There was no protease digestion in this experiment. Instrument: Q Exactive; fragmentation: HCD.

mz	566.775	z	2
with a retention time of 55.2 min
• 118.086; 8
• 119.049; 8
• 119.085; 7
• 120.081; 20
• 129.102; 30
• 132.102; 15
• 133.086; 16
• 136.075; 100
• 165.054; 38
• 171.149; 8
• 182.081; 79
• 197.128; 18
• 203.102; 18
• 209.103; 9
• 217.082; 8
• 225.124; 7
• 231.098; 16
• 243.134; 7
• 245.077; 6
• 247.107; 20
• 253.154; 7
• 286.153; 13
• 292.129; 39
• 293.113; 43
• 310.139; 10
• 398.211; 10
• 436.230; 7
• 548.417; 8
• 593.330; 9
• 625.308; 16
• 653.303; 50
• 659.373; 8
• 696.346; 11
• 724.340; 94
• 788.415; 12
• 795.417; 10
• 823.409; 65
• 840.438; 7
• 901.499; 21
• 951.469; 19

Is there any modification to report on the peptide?
Yes, namely cyclisation to pyroglutamate on the N-terminus.

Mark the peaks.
{"y1+": 182.08, "y2+": 310.14, "b2+": 225.12, "b5+": 653.30, "b6+": 724.34, "b7+": 823.41, "b8+": 951.47, "y2-H2O+": 292.13, "y2-NH3+": 293.11, "a2+": 197.13, "a5+": 625.31, "a6+": 696.35, "a7+": 795.42, "internal HA": 209.10, "internal QHAV": 436.23, "Imm-Y": 136.08}

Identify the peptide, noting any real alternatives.
(pyro)-QLYQHAVQY (0.99)

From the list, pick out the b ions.
b2, b5, b6, b7 and b8.